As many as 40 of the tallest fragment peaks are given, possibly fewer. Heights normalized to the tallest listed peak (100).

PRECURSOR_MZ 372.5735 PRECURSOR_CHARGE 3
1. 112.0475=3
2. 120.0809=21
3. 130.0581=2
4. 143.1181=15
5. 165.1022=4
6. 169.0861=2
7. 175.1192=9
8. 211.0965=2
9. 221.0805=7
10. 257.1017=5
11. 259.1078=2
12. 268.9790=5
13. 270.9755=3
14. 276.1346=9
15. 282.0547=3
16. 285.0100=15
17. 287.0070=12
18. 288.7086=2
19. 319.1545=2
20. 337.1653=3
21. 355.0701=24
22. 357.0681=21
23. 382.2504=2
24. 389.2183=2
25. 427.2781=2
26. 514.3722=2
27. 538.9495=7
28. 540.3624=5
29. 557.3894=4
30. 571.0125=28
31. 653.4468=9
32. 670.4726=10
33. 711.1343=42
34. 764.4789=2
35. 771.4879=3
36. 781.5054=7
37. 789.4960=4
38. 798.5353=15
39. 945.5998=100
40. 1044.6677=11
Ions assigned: {"y1 +R": 175.1192, "y4 +ILR": 557.3894, "y5 +I": 670.4726, "y6 +Q": 798.5353, "y7 +F": 945.5998, "y8 +V": 1044.6677, "y3-NH3": 427.2781, "y4-NH3": 540.3624, "y5-NH3": 653.4468, "y6-NH3": 781.5054, "a2": 143.1181, "int FQ": 276.1346, "int FQI": 389.2183, "immonium F": 120.0809}
Sequence: AVFQIILRR
Conf.: firm
PTMs: none; Formula: C52H90N16O11; Precursor mass error: +1.0 ppm; Intensity explained: 51%; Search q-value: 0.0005; Protein match: Kinesin-like protein KIF2A (KIF2A, O00139); Protein positions: 437-445; Species: Homo sapiens; Neutral mass: 1114.699 Da; Order not fixed by the main ion series: I6-R8

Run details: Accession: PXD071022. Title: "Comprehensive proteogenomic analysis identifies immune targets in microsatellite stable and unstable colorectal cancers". Taxon: Homo sapiens. Sample details: material: primary tumor tissue (colon); clinical group: gastrointestinal stromal tumor; extract: HLA class I peptides (W6/32 immunoprecipitation). Measurement was carried out with no protease digestion. Measured on Orbitrap Ascend.